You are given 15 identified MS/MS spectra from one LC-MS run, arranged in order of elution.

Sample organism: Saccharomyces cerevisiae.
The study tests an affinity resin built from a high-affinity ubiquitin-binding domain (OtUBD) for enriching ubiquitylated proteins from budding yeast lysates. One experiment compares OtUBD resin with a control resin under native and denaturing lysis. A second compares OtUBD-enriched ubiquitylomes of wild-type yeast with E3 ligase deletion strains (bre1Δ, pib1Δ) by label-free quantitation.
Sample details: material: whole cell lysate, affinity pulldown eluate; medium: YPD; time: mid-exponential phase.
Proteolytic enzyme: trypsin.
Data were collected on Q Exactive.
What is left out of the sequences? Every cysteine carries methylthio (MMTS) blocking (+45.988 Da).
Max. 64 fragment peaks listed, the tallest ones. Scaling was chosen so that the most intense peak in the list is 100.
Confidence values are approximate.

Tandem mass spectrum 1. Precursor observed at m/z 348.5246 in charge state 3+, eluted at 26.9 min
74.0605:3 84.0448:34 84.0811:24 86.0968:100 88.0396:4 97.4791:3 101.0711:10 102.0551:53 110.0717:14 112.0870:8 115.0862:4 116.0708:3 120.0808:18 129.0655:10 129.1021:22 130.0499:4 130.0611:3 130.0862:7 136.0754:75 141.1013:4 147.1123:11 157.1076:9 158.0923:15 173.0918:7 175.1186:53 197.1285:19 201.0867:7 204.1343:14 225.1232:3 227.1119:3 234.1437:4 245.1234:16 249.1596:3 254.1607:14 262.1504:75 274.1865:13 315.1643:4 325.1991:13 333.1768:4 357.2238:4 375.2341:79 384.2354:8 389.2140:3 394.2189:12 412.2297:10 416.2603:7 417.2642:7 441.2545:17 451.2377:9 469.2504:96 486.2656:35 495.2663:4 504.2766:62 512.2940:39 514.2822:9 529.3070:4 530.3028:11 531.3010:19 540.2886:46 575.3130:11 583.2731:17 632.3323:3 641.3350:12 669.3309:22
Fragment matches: y1 (175.1186), y2 (262.1504), y3 (375.2341), y4 (504.2766), y5 (575.3130), y6 (632.3323), b2 (254.1607), b3 (325.1991), b4 (412.2297), b5 (469.2504), b6 (540.2886), b7 (669.3309), y1-H2O (157.1076), y1-NH3 (158.0923), y2-NH3 (245.1234), y3-H2O (357.2238), y4-H2O (486.2656), b4-H2O (394.2189), b5-H2O (451.2377), a4 (384.2354), a5 (441.2545), a6 (512.2940), a7 (641.3350), int GA-CO (101.0711), int GA (129.0655), int AE-CO (173.0918), int AE (201.0867), immonium E-H2O (84.0448), immonium L/I (86.0968), immonium E (102.0551), immonium R-NH3 (112.0870)
Best candidate: RPASGAEISR
Probability correct: 99%
Bond coverage: 8 of 9 | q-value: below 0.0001

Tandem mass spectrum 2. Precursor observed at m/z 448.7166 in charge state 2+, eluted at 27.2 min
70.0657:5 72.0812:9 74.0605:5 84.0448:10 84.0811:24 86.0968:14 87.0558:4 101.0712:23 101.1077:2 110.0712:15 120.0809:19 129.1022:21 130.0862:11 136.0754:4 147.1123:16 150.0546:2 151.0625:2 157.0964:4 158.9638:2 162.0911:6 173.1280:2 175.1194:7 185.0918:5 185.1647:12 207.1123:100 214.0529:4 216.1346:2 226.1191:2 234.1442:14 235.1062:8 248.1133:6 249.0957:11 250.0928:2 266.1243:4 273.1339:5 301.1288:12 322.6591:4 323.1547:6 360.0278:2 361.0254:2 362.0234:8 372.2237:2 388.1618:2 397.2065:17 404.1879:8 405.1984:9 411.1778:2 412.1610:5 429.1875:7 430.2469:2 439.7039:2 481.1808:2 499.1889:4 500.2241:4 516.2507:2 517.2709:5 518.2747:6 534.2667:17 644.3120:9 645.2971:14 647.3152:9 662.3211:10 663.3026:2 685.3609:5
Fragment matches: y1 (147.1123), y2 (234.1442), y3 (397.2065), y4 (534.2667), y5 (662.3211), y6^2 (405.1984), b2 (235.1062), b4 (500.2241), y1-H2O (129.1022), y1-NH3 (130.0862), y2-H2O (216.1346), y4-H2O (516.2507), y5-H2O (644.3120), y5-NH3 (645.2971), y5-H2O^2 (322.6591), y5-NH3^2 (323.1547), a2 (207.1123), p-H2O^2 (439.7039), int QH (266.1243), int HY-CO (273.1339), int HY (301.1288), int HYS (388.1618), int QHY (429.1875), immonium Q-NH3 (84.0448), immonium K-NH3 (84.0811), immonium Q (101.0712), immonium K (101.1077), immonium H (110.0712), immonium F (120.0809), immonium Y (136.0754)
Best candidate: SFQHYSK
Probability correct: 99%
Bond coverage: 6 of 6 | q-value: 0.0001

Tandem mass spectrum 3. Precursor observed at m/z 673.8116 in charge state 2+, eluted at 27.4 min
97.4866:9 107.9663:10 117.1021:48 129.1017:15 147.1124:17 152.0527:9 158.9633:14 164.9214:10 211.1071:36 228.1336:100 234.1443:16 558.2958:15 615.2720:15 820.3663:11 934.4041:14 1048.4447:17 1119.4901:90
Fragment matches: y1 (147.1124), y2 (234.1443), y7 (820.3663), y8 (934.4041), y9 (1048.4447), y10 (1119.4901), b2 (228.1336), y1-H2O (129.1017), y11-H2O^2 (615.2720), b2-NH3 (211.1071)
Best candidate: VQANNENDEVSK
Probability correct: 99%
Bond coverage: 6 of 11 | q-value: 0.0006

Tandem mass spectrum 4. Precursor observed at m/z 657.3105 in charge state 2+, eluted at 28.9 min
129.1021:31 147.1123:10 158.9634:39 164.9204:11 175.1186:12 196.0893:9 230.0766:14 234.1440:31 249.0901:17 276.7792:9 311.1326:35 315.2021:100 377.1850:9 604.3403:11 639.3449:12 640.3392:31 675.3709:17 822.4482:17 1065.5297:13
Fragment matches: y1 (147.1123), y6 (604.3403), y7 (675.3709), y8 (822.4482), y10 (1065.5297), b2 (249.0901), y1-H2O (129.1021)
Best candidate: M[Oxidation]TNEFAGGTNKK
Probability correct: 90%
Bond coverage: 5 of 11 | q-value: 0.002

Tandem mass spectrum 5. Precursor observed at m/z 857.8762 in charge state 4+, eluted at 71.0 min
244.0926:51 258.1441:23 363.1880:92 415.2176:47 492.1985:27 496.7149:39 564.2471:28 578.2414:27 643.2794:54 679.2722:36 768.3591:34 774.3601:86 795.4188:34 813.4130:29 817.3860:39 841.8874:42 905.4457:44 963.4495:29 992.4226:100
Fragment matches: y3 (363.1880), y6 (774.3601), y15^2 (905.4457), b2 (244.0926), b5 (643.2794), b8 (992.4226), b8^2 (496.7149), b9^2 (578.2414), b11^2 (679.2722), y2-H2O (258.1441)
Best candidate: NEDQRPHDYSDM[Oxidation]DKFPRPSHADFTYSEK
Probability correct: 90%
Bond coverage: 8 of 27 | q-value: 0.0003

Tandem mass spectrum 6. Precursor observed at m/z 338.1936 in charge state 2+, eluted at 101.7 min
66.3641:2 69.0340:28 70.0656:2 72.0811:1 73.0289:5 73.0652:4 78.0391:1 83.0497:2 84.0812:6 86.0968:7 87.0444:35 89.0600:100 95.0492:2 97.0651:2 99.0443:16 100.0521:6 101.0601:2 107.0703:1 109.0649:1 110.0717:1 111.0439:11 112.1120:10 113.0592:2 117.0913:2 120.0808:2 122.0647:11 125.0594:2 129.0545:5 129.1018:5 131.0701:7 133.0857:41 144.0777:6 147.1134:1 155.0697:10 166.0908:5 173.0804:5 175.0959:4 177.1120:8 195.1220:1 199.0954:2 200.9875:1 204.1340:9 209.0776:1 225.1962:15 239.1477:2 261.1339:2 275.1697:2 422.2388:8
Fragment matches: y1 (147.1134), y2 (204.1340), y3 (275.1697), y1-H2O (129.1018), immonium K-NH3 (84.0812)
Best candidate: KGQSAGK
Probability correct: 90%
Bond coverage: 3 of 6 | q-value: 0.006

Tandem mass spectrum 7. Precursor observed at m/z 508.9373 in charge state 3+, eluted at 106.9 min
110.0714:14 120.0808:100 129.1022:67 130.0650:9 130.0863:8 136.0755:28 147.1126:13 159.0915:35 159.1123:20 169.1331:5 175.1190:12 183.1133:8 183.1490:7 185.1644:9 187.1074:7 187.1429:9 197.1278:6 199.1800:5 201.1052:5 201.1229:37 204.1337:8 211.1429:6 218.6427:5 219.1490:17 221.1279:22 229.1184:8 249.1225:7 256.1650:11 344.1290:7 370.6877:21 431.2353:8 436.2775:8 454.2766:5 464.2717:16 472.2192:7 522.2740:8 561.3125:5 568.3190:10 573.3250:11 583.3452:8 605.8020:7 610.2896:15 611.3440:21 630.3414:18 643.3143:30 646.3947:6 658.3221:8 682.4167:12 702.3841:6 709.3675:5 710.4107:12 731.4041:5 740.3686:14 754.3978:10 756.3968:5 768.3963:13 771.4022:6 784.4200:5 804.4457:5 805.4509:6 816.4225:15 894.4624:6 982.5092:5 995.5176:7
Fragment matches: y1 (147.1126), y2 (204.1337), y3^2 (159.1123), y4 (454.2766), y5 (568.3190), y6 (754.3978), y8 (982.5092), y10^2 (605.8020), b2 (187.1074), b6 (658.3221), b7 (771.4022), y1-H2O (129.1022), y1-NH3 (130.0863), immonium H (110.0714), immonium W (159.0915)
Best candidate: SVKPMDIWNHIGK
Probability correct: 99%
Bond coverage: 10 of 12 | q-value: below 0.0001

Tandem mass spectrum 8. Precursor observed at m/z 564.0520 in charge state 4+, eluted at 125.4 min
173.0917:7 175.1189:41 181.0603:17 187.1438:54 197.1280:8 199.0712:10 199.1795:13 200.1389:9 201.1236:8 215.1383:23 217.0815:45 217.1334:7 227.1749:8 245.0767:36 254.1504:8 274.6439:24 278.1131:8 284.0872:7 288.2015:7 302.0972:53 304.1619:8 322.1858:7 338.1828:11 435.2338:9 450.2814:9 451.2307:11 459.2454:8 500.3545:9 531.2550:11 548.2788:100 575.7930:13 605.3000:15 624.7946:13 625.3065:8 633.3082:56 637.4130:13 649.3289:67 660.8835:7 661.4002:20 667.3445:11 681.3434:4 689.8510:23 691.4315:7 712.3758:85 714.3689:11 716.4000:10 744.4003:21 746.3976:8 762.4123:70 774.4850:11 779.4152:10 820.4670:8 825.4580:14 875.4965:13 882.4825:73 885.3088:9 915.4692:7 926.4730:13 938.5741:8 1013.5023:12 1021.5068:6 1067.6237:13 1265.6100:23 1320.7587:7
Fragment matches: y1 (175.1189), y2 (304.1619), y3 (451.2307), y4 (548.2788), y4^2 (274.6439), y5 (649.3289), y6 (762.4123), y7 (875.4965), b4 (450.2814), b7 (820.4670), b10^2 (575.7930), b11 (1265.6100), b11^2 (633.3082), b12^2 (689.8510), b13^2 (746.3976), y4-NH3 (531.2550), y6-H2O (744.4003), b4-NH3^2 (217.1334), b11-NH3^2 (624.7946), b12-NH3^2 (681.3434), int LT-CO (187.1438), int LT-H2O (197.1280), int ES-H2O (199.0712), int LL-CO (199.1795), int LT (215.1383), int ES (217.0815), int LL (227.1749), int ED (245.0767), int LAH (322.1858)
Best candidate: KLAHLQESNEDLLLTPFER
Probability correct: 99%
Bond coverage: 11 of 18 | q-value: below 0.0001

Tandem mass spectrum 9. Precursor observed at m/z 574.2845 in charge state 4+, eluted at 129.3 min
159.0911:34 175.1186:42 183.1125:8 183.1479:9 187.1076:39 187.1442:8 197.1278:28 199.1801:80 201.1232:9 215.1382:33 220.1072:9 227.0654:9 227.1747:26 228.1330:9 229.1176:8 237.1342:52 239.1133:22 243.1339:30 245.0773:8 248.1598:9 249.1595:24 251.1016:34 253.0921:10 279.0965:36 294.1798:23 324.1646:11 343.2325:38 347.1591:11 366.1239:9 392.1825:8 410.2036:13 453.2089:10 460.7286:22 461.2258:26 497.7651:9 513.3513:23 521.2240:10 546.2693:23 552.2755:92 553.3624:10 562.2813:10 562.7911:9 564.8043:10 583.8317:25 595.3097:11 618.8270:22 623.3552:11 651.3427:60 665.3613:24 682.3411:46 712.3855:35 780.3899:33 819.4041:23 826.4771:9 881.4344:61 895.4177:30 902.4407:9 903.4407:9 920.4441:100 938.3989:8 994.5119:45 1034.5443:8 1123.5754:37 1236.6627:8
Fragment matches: y2 (294.1798), y5 (665.3613), y7 (881.4344), y8 (994.5119), y8^2 (497.7651), y9 (1123.5754), y9^2 (562.2813), y10 (1236.6627), y10^2 (618.8270), b2 (237.1342), b3 (324.1646), b5 (552.2755), b6 (651.3427), b7 (780.3899), b8 (895.4177), y15-H2O^2 (920.4441), int DYI (392.1825), int HSLD (453.2089), int EDYI (521.2240)
Best candidate: VHSLDVEDYIELTDNKEFK
Probability correct: 99%
Bond coverage: 12 of 18 | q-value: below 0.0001

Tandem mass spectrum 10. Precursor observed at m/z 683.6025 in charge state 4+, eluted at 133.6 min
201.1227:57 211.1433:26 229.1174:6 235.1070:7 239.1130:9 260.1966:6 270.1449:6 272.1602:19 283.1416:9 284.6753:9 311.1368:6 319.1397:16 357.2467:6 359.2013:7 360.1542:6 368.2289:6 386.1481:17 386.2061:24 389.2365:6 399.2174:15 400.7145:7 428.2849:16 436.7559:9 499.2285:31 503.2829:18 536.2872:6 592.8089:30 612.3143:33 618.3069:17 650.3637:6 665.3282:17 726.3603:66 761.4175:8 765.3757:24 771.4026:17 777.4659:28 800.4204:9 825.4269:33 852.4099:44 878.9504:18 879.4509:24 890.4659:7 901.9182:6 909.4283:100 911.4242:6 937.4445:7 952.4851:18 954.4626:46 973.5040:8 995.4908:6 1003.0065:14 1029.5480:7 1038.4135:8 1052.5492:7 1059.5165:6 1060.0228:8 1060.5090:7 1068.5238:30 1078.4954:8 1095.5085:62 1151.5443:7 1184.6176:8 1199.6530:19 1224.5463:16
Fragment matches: y2 (260.1966), y3 (357.2467), y6 (777.4659), y6^2 (389.2365), y8 (1029.5480), y10 (1199.6530), y13^2 (771.4026), y15^2 (878.9504), y16^2 (952.4851), y17^2 (1003.0065), y18^2 (1068.5238), b2 (201.1227), b3 (272.1602), b4 (386.2061), y4-NH3 (503.2829), y18-H2O^2 (1059.5165), y18-NH3^2 (1060.0228), int ANP (283.1416), y15^2 isotope (879.4509)
Best candidate: SLANPIMTFSQNEVGLHDTRYPIK
Probability correct: 99%
Bond coverage: 13 of 23 | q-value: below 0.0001

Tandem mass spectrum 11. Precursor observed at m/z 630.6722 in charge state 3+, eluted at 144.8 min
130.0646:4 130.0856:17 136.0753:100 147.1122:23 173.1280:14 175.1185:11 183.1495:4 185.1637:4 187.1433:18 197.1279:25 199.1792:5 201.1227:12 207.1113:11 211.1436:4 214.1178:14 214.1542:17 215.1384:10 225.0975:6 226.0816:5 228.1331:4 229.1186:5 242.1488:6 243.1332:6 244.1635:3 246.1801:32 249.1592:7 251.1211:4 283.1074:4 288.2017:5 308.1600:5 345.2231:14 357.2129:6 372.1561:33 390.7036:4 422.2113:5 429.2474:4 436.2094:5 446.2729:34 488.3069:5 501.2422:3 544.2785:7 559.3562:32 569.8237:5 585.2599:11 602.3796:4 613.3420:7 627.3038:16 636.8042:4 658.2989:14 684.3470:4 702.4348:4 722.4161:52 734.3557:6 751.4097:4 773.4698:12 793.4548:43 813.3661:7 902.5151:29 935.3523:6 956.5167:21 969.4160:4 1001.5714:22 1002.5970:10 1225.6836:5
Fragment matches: y1 (147.1122), y2 (246.1801), y4 (488.3069), y6 (702.4348), y7 (773.4698), y8 (902.5151), y9 (1001.5714), y10^2 (569.8237), y11 (1225.6836), y11^2 (613.3420), y13^2 (751.4097), b2 (242.1488), y1-NH3 (130.0856), y3-H2O (357.2129), b3-NH3 (372.1561), b6-H2O (734.3557), b7-H2O^2 (436.2094), b11-NH3^2 (636.8042), a2 (214.1542), int LS-CO (173.1280), int TI-CO (187.1433), int TI-H2O (197.1279), int LS (201.1227), int TI (215.1384), int SH (225.0975), int VE (229.1186), int LE (243.1332), int YLSH (501.2422), immonium Y (136.0753)
Best candidate: QLM[Oxidation]YLSHVEATILEVK
Probability correct: 99%
Bond coverage: 11 of 15 | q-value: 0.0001

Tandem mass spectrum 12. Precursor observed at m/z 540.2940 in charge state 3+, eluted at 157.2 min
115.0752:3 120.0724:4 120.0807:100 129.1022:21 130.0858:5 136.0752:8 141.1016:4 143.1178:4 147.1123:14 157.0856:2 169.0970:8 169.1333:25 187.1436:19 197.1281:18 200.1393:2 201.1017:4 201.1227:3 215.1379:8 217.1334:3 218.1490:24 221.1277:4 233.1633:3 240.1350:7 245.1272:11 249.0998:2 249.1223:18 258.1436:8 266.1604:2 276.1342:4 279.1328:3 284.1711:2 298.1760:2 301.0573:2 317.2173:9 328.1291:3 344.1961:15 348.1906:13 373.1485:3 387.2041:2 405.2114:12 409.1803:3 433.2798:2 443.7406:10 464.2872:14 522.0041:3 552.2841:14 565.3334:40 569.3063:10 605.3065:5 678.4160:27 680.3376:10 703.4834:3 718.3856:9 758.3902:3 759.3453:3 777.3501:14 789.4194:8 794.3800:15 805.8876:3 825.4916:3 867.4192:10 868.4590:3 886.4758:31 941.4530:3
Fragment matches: y1 (147.1123), y2 (218.1490), y3 (317.2173), y4 (464.2872), y5 (565.3334), y6 (678.4160), y7 (825.4916), b2 (258.1436), b3 (405.2114), b4 (552.2841), b5 (680.3376), b6 (794.3800), b7 (941.4530), y1-H2O (129.1022), y1-NH3 (130.0858), y2-H2O (200.1393), y2-NH3 (201.1227), b2-H2O (240.1350), b3-H2O (387.2041), b6-NH3 (777.3501), int LT-CO (187.1436), int LT-H2O (197.1281), int LT (215.1379), int TF-CO (221.1277), int TF (249.1223), int FQ (276.1342), int TFV (348.1906), immonium F (120.0807)
Best candidate: KEFFQNFLTFVAK
Probability correct: 99%
Bond coverage: 11 of 12 | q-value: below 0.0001

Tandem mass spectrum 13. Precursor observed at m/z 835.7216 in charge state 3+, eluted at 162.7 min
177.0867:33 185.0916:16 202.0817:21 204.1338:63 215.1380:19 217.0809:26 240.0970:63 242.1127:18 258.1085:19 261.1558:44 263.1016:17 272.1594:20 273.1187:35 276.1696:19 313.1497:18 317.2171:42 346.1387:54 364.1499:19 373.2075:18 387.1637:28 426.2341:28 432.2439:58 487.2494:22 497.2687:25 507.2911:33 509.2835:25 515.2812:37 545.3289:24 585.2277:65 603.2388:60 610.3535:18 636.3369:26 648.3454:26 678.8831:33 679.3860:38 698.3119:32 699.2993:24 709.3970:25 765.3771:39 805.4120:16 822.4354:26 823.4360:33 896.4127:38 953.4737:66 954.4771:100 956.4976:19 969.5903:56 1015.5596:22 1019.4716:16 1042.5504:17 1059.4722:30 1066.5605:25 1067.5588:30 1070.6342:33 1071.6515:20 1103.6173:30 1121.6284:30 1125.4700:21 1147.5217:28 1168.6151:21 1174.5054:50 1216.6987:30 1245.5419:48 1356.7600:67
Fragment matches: y2 (261.1558), y4 (507.2911), y5 (636.3369), y6 (765.3771), y7 (896.4127), y8 (1059.4722), y9 (1174.5054), y10 (1245.5419), b2 (276.1696), b9 (1019.4716), b10 (1147.5217)
Best candidate: FKSPDESVEQLADYMEEFVNK
Probability correct: 99%
Bond coverage: 11 of 20 | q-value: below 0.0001

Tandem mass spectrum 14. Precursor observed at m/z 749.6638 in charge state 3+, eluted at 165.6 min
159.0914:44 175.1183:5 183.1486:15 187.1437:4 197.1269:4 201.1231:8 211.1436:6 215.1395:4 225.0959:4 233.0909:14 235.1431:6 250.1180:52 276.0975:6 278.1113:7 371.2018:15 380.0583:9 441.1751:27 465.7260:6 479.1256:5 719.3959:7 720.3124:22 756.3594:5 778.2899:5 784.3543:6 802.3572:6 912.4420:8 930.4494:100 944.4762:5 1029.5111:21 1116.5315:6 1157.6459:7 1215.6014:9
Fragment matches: y3 (371.2018), y6 (720.3124), y8 (930.4494), y8^2 (465.7260), y9 (1029.5111), y10 (1215.6014), b2 (278.1113), b3 (441.1751), y8-H2O (912.4420), a2 (250.1180), int PI-CO (183.1486), int VP (197.1269), int SI (201.1231), int PI (211.1436), int SH (225.0959), int CDD (380.0583), int VCDD (479.1256), immonium W (159.0914)
Best candidate: NYYVCDDLWVPICSISHK
Probability correct: 90%
Bond coverage: 7 of 17 | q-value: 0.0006

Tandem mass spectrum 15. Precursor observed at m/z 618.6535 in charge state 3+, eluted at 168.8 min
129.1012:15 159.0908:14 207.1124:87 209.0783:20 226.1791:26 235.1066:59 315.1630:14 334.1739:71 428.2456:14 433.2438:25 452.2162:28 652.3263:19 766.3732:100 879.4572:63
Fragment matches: y4 (452.2162), y6 (652.3263), y7 (766.3732), y8 (879.4572), b2 (235.1066), b3 (334.1739), b4 (433.2438), y1-H2O (129.1012), a2 (207.1124), int INS (315.1630), int IINS (428.2456), immonium W (159.0908)
Best candidate: SFVVWDQIINSISSMK
Probability correct: 90%
Bond coverage: 7 of 15 | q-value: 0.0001